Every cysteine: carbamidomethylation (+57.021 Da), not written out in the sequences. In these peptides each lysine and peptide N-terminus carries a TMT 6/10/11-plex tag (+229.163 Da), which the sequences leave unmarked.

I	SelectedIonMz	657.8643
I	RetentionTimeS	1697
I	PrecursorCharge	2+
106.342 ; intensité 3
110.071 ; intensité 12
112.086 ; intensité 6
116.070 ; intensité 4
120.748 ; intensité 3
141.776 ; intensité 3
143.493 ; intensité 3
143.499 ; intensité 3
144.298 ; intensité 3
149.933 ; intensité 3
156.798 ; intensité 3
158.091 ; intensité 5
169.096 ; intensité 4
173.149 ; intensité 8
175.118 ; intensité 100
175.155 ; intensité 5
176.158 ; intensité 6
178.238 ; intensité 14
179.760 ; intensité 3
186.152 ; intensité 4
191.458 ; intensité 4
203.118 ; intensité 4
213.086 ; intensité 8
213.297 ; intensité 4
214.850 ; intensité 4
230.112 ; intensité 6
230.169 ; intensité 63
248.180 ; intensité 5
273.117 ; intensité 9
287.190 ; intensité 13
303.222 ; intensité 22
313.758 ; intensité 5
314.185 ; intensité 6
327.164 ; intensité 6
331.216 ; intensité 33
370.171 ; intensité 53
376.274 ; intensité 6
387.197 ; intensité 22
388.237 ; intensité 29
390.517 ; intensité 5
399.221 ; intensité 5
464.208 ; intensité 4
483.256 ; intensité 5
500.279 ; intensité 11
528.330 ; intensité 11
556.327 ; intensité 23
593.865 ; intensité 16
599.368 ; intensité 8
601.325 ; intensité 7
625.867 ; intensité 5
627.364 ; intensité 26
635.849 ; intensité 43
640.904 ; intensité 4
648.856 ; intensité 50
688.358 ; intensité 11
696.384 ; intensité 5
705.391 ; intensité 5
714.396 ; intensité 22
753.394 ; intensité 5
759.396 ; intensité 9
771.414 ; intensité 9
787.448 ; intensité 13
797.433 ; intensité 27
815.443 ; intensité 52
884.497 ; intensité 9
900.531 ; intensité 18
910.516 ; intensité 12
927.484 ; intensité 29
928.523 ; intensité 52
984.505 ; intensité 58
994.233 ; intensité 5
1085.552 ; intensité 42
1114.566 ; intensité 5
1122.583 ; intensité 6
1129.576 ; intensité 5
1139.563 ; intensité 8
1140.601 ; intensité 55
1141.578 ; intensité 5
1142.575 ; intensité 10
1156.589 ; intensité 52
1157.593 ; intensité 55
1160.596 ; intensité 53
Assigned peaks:
m/z 175.118: y(1)
m/z 387.197: y(3)
m/z 500.279: y(4)
m/z 601.325: y(5)
m/z 688.358: y(6)
m/z 759.396: y(7)
m/z 927.484: y(9)
m/z 984.505: y(10)
m/z 331.216: b(1)
m/z 388.237: b(2)
m/z 556.327: b(4)
m/z 627.364: b(5)
m/z 714.396: b(6)
m/z 815.443: b(7)
m/z 928.523: b(8)
m/z 1140.601: b(10)
m/z 158.091: y(1)-NH3
m/z 273.117: y(2)-NH3
m/z 370.171: y(3)-NH3
m/z 483.256: y(4)-NH3
m/z 696.384: b(6)-H2O
m/z 797.433: b(7)-H2O
m/z 910.516: b(8)-H2O
m/z 1122.583: b(10)-H2O
m/z 303.222: a(1)
m/z 528.330: a(4)
m/z 599.368: a(5)
m/z 787.448: a(7)
m/z 900.531: a(8)
m/z 648.856: precursor-H2O 2+
m/z 169.096: internal-PA
m/z 213.086: internal-PD
m/z 230.112: internal-AAS
m/z 327.164: internal-PAAS
m/z 399.221: internal-STLP
m/z 112.086: imm. R-NH3
m/z 230.169: cleaved tag
Suggested sequence: TGPAASTLPDR
Confidence: 99%
Not ruled out: none found
Modified residues: only the fixed ones
Theoretical neutral mass: 1313.7142 Da
Precursor error: -0.1 ppm
Share of listed intensity explained: 65%
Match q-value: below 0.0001
Species: Felis catus

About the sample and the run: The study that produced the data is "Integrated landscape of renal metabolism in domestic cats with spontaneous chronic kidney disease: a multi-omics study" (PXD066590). The sample was obtained from Felis catus. Recorded for this sample: material: kidney cortex. Enzyme: trypsin. Data acquired on Orbitrap Fusion Lumos.